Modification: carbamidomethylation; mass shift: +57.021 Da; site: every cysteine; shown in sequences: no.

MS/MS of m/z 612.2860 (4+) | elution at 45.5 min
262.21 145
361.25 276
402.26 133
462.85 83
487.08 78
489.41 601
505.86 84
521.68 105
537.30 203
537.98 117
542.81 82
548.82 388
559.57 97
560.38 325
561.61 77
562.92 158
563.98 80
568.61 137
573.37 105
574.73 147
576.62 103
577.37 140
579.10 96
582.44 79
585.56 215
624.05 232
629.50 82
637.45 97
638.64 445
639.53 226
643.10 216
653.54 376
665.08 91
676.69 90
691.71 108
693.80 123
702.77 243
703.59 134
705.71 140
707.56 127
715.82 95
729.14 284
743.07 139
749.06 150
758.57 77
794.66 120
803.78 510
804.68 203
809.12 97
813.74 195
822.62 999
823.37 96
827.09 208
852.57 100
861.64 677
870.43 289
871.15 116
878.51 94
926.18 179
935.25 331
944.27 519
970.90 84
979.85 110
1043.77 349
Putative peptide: MAESTGPEPTQLHDSASFAQVSR (very strong)
Calculated monoisotopic mass: 2445.1231 Da
Cleavages seen: 9 of 22
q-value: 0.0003
Stretches of unproven order: M1-A2, E3-G6, P7-E8, P9-A16, S22-R23
Fragment matches: y2 = 262.21 | y3 = 361.25 | y4 = 489.41 | y15 3+ = 548.82 | y5 = 560.38 | b6 = 577.37 | y6 = 707.56 | y21 3+ = 749.06 | y7 = 794.66 | y15 2+ = 822.62 | b16 2+ = 827.09 | b17-H2O 2+ = 861.64 | b17 2+ = 870.43 | b18-H2O 2+ or y17 2+ = 935.25 | b18 2+ = 944.27 | b19 2+ = 979.85 | b20 2+ = 1043.77

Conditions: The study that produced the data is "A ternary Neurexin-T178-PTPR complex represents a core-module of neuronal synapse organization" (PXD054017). Species listed for the study: Mus musculus and Rattus norvegicus. Experimental condition: material: brain membrane fraction; treatment: affinity purification with anti-NRX1A; method: Orbitrap Elite, CID top10. The proteins underwent trypsin digestion. Fragmented by CID. Low-resolution MS/MS; allow 0.5 m/z on fragment masses.